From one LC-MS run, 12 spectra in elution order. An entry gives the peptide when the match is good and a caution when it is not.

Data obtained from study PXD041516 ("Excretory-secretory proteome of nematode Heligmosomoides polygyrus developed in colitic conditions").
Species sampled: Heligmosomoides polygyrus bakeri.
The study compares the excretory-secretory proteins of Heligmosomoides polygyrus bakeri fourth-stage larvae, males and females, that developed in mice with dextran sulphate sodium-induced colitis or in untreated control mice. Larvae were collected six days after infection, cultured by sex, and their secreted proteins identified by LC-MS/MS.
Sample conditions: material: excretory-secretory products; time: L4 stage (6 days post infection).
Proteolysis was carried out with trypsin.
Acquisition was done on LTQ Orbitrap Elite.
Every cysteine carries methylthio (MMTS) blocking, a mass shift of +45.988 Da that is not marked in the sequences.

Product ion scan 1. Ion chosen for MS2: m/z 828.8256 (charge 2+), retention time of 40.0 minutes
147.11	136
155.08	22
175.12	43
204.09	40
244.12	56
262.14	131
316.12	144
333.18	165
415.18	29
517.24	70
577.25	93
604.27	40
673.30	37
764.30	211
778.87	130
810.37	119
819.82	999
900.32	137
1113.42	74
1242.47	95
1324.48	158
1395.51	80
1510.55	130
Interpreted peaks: precursor-H2O²⁺ at 819.82, y14²⁺ at 764.30, y3 at 333.18, b12 at 1324.48, b3 at 316.12, y8 at 900.32, y1 at 147.11, y2 at 262.14, b14 at 1510.55, y11 at 1242.47, y5 at 577.25, b13 at 1395.51, y10 at 1113.42, y2-H2O at 244.12, b4 at 415.18
Proposed peptide: EGEVENVGEDEDADK with a sodium ion in place of a proton (+21.982 Da); the site is not settled (90%)
Protein match: Heat shock protein 90 (HPBE_LOCUS7885, A0A183FL08); Location: 237-251; Taxon: Heligmosomoides polygyrus; Precursor neutral mass: 1655.637 Da

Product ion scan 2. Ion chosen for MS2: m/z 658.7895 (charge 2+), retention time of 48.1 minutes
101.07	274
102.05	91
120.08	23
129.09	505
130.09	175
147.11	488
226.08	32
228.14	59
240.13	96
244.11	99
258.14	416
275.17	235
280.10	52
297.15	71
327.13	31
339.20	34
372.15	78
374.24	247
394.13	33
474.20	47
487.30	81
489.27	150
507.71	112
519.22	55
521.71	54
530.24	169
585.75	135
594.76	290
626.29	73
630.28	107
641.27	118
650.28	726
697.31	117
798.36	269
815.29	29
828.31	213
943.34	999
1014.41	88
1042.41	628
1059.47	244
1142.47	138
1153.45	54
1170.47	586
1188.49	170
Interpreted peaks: b9 at 943.34, precursor-NH3²⁺ at 650.28, b10 at 1042.41, b11 at 1170.47, y1 at 147.11, y10²⁺ at 594.76, a2 at 101.07, y7 at 798.36, y3 at 374.24, y9 at 1059.47, y2 at 275.17, b8 at 828.31, y1-NH3 at 130.09, y9²⁺ at 530.24, y4 at 489.27, a11 at 1142.47, y10-H2O²⁺ at 585.75, y6 at 697.31, y11²⁺ at 630.28, a10 at 1014.41, b4 at 372.15, internal-VQ at 228.14, b5 at 519.22, b11-NH3 at 1153.45, immonium F at 120.08
Proposed peptide: GAENFTADDVQK plus a sodium ion in place of a proton (+21.982 Da), site not determined (90%)
Protein match: GLOBIN domain-containing protein (HPBE_LOCUS208, A0A183F277); Location: 45-56; Taxon: Heligmosomoides polygyrus; Precursor neutral mass: 1315.564 Da

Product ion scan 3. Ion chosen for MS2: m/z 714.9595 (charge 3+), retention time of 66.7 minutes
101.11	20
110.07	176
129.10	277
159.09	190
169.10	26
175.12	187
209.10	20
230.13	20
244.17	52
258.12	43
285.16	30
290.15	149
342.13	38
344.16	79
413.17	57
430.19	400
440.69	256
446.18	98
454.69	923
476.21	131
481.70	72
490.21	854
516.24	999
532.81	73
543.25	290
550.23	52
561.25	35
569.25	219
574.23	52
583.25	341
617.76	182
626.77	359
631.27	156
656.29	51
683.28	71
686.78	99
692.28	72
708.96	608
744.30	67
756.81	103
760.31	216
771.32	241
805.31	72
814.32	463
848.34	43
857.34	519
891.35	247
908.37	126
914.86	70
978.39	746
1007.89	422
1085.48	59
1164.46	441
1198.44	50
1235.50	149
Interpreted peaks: y4 at 516.24, b8²⁺ at 454.69, b9²⁺ at 490.21, y8 at 978.39, precursor-H2O³⁺ at 708.96, y14²⁺ at 857.34, b14²⁺ at 814.32, y9 at 1164.46, y17²⁺ at 1007.89, b4 at 430.19, b11²⁺ at 626.77, b10²⁺ at 583.25, y7 at 891.35, b7 at 771.32, y6 at 760.31, immonium W at 159.09, y1 at 175.12, b11-H2O²⁺ at 617.76, immonium H at 110.07, y5 at 631.27, y2 at 290.15, y10 at 1235.50, b8 at 908.37, b13²⁺ at 756.81, y11²⁺ at 686.78, y7²⁺ at 446.18, b9-NH3²⁺ at 481.70, b12²⁺ at 692.28, b14-H2O²⁺ at 805.31, b12-H2O²⁺ at 683.28, y15²⁺ at 914.86, y12²⁺ at 744.30, b4-NH3 at 413.17, internal-PEDHA at 550.23, b6 at 656.29, y14-H2O²⁺ at 848.34, internal-AW at 258.12, internal-EDP at 342.13, b2-NH3 at 169.10, internal-HA at 209.10, internal-AW-CO at 230.13, a1 at 101.11
Proposed peptide: KGEDPEDHAWSMEDPEDR (99%)
Elemental formula: C88H127N25O36S; Calculated mass: 2141.8596 Da; Cleavages seen: 14 of 17; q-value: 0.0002; Precursor neutral mass: 2141.857 Da

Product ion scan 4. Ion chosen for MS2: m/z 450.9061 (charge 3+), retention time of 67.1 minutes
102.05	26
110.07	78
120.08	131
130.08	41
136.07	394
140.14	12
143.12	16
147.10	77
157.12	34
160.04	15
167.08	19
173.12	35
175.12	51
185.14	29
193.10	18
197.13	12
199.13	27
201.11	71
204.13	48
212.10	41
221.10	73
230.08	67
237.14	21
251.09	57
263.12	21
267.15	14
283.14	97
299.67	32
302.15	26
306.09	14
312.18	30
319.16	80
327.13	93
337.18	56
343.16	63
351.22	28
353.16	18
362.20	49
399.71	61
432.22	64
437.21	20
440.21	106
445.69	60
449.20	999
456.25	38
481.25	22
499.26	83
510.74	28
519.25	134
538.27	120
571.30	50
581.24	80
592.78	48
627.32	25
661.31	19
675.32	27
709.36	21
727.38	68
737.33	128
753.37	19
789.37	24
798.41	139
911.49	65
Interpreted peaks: y7 at 798.41, b4 at 440.21, b3 at 327.13, y4 at 499.26, immonium H at 110.07, y6 at 727.38, y8 at 911.49, internal-NDL at 343.16, y7²⁺ at 399.71, y3 at 362.20, b2 at 212.10, y8²⁺ at 456.25, y5²⁺ at 299.67, immonium E at 102.05, y11²⁺ at 627.32, y4-H2O at 481.25, y6-H2O at 709.36, b7 at 753.37, internal-HTN at 353.16
Proposed peptide: PNDLLAEVHTNK (99%)
Elemental formula: C58H95N17O20; Calculated mass: 1349.6939 Da; Cleavages seen: 9 of 11; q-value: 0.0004; Protein match: Transthyretin-like family protein (HPBE_LOCUS9297, A0A183FP05); Location: 52-63; Taxon: Heligmosomoides polygyrus; Precursor neutral mass: 1349.696 Da

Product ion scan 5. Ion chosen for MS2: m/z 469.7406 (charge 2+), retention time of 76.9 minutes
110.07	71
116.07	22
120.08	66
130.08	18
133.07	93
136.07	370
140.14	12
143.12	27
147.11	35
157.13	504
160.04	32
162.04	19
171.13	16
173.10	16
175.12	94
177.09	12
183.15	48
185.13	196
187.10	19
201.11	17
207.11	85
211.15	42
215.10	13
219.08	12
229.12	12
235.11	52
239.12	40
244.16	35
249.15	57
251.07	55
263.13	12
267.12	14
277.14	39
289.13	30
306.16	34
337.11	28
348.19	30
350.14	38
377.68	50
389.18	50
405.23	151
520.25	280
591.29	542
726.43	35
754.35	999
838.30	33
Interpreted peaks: y6 at 754.35, y5 at 591.29, a2 at 157.13, immonium Y at 136.07, y4 at 520.25, b2 at 185.13, y3 at 405.23, y1 at 175.12, internal-YA-CO at 207.11, internal-YA at 235.11, y6²⁺ at 377.68, internal-YAD at 350.14, y2 at 306.16, b3 at 348.19, y2-NH3 at 289.13, internal-DV at 215.10
Proposed peptide: ALYADVMR (99%)
Elemental formula: C41H67N11O12S; Calculated mass: 937.4691 Da; Cleavages seen: 6 of 7; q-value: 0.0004; Precursor neutral mass: 937.467 Da

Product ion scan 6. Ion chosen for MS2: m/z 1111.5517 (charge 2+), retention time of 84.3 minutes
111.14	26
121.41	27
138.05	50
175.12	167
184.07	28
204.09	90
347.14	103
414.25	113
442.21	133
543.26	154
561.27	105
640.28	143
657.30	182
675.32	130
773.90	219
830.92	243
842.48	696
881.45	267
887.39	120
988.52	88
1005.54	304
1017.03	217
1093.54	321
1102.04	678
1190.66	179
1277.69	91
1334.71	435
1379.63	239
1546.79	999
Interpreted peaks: y14 at 1546.79, y7 at 842.48, precursor-H2O²⁺ at 1102.04, y12 at 1334.71, y8 at 1005.54, y16²⁺ at 881.45, y15²⁺ at 830.92, b14 at 1379.63, y14²⁺ at 773.90, y19²⁺ at 1017.03, b7-H2O at 657.30, y10 at 1190.66, y1 at 175.12, b6-H2O at 543.26, b5-H2O at 442.21, b7 at 675.32, b9 at 887.39, b6 at 561.27, b4 at 347.14, y11 at 1277.69, y18²⁺ at 988.52
Proposed peptide: GMGTLTNPDGSGKYPEQTLVR selected as M+1 (99%)
Elemental formula: C94H153N27O33S; Calculated mass: 2220.0845 Da; Cleavages seen: 12 of 20; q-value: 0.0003; Protein match: Transforming growth factor beta mimic 9 (A0A2P1IQ82); Location: 123-143; Taxon: Heligmosomoides polygyrus; Precursor neutral mass: 2221.089 Da (M+1 peak)

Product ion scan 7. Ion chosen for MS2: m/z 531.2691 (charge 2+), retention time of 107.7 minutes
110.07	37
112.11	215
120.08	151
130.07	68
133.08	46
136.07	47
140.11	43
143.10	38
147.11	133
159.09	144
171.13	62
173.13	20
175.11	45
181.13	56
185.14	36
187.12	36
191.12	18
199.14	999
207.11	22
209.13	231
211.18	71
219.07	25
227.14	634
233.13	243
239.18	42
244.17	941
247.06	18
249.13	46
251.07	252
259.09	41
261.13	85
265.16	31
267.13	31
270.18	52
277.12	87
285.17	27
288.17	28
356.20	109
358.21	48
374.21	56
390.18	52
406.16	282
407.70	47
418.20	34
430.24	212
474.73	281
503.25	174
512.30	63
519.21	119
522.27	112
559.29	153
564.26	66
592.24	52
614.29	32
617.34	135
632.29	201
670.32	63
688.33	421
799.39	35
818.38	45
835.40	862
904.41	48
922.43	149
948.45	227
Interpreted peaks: a2 at 199.14, y2 at 244.17, y6 at 835.40, b2 at 227.14, y5 at 688.33, internal-FEE at 406.16, b2-H2O at 209.13, a1 at 112.11, y3 at 430.24, b5 at 632.29, b4 at 503.25, y4 at 559.29, immonium F at 120.08, y7 at 922.43, immonium W at 159.09, y1 at 147.11, precursor-H2O²⁺ at 522.27, b3-H2O at 356.20, internal-FE at 277.12, y5-H2O at 670.32, b3 at 374.21, internal-FEEW at 592.24, y7-H2O at 904.41, b6 at 818.38, b1 at 140.11, internal-EE at 259.09, y6²⁺ at 418.20, b5-H2O at 614.29
Proposed peptide: [Delta:H(2)C(2)]-LSFEEWPK (85%) or other (15%)
Calculated mass: 1060.5229 Da; Cleavages seen: 7 of 7; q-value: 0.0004; Protein match: GST N-terminal domain-containing protein (HPBE_LOCUS19798, A0A183GCB3); Location: 39-46; Taxon: Heligmosomoides polygyrus; Precursor neutral mass: 1060.524 Da

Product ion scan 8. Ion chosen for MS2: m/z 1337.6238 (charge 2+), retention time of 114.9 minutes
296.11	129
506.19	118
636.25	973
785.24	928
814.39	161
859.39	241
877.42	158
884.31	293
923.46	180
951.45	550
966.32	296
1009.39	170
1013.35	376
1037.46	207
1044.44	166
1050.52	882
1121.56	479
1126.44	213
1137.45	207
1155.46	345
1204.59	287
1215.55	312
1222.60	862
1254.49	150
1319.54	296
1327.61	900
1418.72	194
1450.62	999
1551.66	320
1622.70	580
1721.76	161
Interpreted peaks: y12 at 1450.62, y5 at 636.25, y6 at 785.24, precursor-H2O²⁺ at 1327.61, b10 at 1050.52, b12 at 1222.60, y14 at 1622.70, b9 at 951.45, b11 at 1121.56, y8 at 1013.35, y13 at 1551.66, y22²⁺ at 1215.55, y7 at 884.31, b12-H2O at 1204.59, y9 at 1126.44, y18²⁺ at 1037.46, b14 at 1418.72, a9 at 923.46, b8 at 814.39, y15 at 1721.76, y10 at 1254.49, y2 at 296.11
Proposed peptide: LEGGEISQHVATPVQIEVCPNECK selected as M+2 (90%)
Elemental formula: C111H182N30O38S4; Calculated mass: 2671.2114 Da; Cleavages seen: 14 of 23; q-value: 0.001; Protein match: DOMON domain-containing protein (HPBE_LOCUS14315, A0A183FZU8); Location: 138-161; Taxon: Heligmosomoides polygyrus; Precursor neutral mass: 2673.233 Da (M+2 peak)

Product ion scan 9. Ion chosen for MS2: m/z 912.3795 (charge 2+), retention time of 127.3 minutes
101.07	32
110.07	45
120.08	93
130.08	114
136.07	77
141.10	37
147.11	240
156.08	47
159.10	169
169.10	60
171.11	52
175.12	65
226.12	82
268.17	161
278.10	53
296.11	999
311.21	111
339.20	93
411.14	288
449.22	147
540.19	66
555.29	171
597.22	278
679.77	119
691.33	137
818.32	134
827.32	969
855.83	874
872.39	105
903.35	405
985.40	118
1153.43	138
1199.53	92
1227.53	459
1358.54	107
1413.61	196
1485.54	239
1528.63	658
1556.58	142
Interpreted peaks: y2 at 296.11, y13²⁺ at 827.32, y14²⁺ at 855.83, b13 at 1528.63, b11 at 1227.53, y3 at 411.14, y4 at 597.22, y1 at 147.11, y11 at 1485.54, b12 at 1413.61, b3 at 268.17, y12 at 1556.58, y8 at 1153.43, y13-H2O²⁺ at 818.32, b9 at 985.40, a4 at 311.21, b4 at 339.20, a11 at 1199.53, internal-GPA at 226.12, immonium Y at 136.07, internal-PA at 169.10, y2-H2O at 278.10, b2 at 171.11, internal-PA-CO at 141.10
Proposed peptide: LGPASNMYELEWDCK and a sodium ion in place of a proton (+21.982 Da), position not fixed by the fragments (90%)
Protein match: Venom allergen/ancylostoma secreted protein-like 3 isoform 1 (G4XWX0); Location: 64-78; Taxon: Heligmosomoides polygyrus; Precursor neutral mass: 1822.744 Da

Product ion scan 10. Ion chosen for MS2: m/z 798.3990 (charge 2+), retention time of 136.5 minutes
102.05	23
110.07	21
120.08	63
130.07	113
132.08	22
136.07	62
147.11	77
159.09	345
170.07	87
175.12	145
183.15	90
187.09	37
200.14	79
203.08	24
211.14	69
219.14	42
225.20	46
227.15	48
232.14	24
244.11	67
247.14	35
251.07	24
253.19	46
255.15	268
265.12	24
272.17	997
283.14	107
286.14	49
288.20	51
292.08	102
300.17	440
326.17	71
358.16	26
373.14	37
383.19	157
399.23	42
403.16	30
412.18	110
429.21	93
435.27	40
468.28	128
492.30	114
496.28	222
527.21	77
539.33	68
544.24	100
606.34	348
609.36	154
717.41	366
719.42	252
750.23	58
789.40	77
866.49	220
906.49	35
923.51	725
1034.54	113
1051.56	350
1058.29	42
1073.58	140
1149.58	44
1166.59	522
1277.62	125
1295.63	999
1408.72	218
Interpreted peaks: y11 at 1295.63, a2 at 272.17, y8 at 923.51, y10 at 1166.59, b2 at 300.17, y9 at 1051.56, y5 at 606.34, immonium W at 159.09, y6 at 719.42, y7 at 866.49, y12 at 1408.72, y1 at 175.12, y11-H2O at 1277.62, y4 at 492.30, y9-NH3 at 1034.54, b4 at 544.24, b3 at 429.21, immonium F at 120.08, y2 at 288.20, y3 at 435.27, internal-EDQ at 373.14, internal-LED at 358.16, immonium E at 102.05
Proposed peptide: WLEDQGFINGFIR selected as M+1 (90%)
Elemental formula: C75H107N19O20; Calculated mass: 1593.7940 Da; Cleavages seen: 12 of 12; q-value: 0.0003; Protein match: Lipocln_cytosolic_FA-bd_dom domain-containing protein (HPBE_LOCUS17158, A0A183G655); Location: 525-537; Taxon: Heligmosomoides polygyrus; Precursor neutral mass: 1594.783 Da (M+1 peak)

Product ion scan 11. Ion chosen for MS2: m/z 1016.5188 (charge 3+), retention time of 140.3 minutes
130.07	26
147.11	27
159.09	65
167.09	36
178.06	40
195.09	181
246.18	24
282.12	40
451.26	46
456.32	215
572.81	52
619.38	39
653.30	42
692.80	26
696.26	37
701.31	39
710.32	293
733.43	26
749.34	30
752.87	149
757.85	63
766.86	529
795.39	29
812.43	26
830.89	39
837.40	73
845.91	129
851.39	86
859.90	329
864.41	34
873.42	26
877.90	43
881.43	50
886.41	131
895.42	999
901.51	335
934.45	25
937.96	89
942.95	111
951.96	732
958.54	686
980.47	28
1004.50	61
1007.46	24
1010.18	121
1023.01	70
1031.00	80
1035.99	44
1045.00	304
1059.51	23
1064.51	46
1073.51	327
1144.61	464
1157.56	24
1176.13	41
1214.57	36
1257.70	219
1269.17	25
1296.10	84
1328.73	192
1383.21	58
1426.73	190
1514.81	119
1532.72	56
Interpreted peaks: none made
Proposed peptide: no confident match
Precursor neutral mass: 3046.535 Da

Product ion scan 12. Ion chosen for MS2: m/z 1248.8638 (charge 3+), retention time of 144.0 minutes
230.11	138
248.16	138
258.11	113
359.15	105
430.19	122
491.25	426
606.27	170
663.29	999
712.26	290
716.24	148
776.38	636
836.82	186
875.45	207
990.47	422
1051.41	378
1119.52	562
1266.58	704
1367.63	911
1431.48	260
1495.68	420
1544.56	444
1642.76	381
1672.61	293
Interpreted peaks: y7 at 663.29, y13 at 1367.63, y12 at 1266.58, y8 at 776.38, y11 at 1119.52, b13 at 1544.56, y5 at 491.25, y10 at 990.47, y14 at 1495.68, y15 at 1642.76, b18²⁺ at 1051.41, b14 at 1672.61, b5 at 712.26, b12 at 1431.48, y9 at 875.45, b14²⁺ at 836.82, y6 at 606.27, b12²⁺ at 716.24, internal-TQ at 230.11, y2 at 248.16, internal-ATQE at 430.19, internal-QE at 258.11, internal-TQE at 359.15
Proposed peptide: YCNERPEGCGETLQATQEFQTFEDVLGDGGETK selected as M+1 (99%)
Elemental formula: C155H235N41O59S4; Calculated mass: 3742.5532 Da; Cleavages seen: 16 of 32; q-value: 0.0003; Protein match: Zinc metalloproteinase (HPBE_LOCUS17248, A0A183G6D0); Location: 407-439; Taxon: Heligmosomoides polygyrus; Precursor neutral mass: 3743.570 Da (M+1 peak)